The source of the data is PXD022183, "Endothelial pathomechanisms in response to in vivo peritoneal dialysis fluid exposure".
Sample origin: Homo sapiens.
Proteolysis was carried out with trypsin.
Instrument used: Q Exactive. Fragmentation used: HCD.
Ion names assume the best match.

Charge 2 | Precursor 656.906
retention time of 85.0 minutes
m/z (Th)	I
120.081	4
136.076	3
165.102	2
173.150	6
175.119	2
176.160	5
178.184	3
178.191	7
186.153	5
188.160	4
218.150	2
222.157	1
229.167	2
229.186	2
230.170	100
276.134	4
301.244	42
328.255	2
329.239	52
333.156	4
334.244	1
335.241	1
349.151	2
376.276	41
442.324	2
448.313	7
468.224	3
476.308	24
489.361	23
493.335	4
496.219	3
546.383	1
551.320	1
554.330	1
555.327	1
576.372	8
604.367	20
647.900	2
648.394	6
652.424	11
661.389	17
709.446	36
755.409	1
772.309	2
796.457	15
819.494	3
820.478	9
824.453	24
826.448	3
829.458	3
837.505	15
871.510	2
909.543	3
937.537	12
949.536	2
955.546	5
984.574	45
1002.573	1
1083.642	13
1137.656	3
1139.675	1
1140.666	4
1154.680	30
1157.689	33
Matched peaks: 376.276 [y1 +K(+229.16)], 489.361 [y2 +L], 652.424 [y3 +Y], 709.446 [y4 +G], 837.505 [y5 +Q], 984.574 [y6 +F], 329.239 [b1 +(+229.16)-V], 476.308 [b2 +F], 604.367 [b3 +Q], 661.389 [b4 +G], 824.453 [b5 +Y], 937.537 [b6 +L], 820.478 [y5-NH3], 301.244 [a1], 448.313 [a2], 576.372 [a3], 796.457 [a5], 909.543 [a6], 647.900 [p-H2O^2], 648.394 [p-NH3^2], 276.134 [int. FQ], 333.156 [int. FQG], 349.151 [int. QGY], 496.219 [int. FQGY], 120.081 [imm. F], 136.076 [imm. Y], 230.170 [intact tag]
Candidate peptides:
* (+229.16)-VFQGYLK(+229.16), secure
Theoretical neutral mass: 1311.7957 Da
Explained intensity: 76%
Cleavages seen: 6 of 6
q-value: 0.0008
Protein match: Long-chain-fatty-acid--CoA ligase 1 (ACSL1, P33121)
Protein positions: 515-521
Organism: Homo sapiens
Precursor neutral mass: 1311.797 Da
Peptide ends: one end was not made by the enzyme
Residues whose order the peaks leave open: none